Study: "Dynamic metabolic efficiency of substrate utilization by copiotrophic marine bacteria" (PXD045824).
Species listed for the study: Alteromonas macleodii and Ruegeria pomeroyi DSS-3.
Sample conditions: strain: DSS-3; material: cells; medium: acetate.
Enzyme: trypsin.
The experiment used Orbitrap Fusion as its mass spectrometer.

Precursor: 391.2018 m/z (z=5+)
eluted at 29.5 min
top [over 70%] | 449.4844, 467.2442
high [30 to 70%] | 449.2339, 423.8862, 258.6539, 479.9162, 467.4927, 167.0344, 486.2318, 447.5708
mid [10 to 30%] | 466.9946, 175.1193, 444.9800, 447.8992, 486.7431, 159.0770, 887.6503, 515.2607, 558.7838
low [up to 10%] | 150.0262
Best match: SAERAPAAARPEGGDNARR
Reliability: 0.90
Monoisotopic mass: 1950.9732 Da; Precursor error: -0.3 ppm; Share of listed intensity explained: 29%; Cleavages seen: 5 of 18; Observed mass: 1950.973 Da
Ion assignments:
b2	159.0770
y1	175.1193
y4++	258.6539
y12+++	423.8862
y14+++	479.9162
b5	515.2607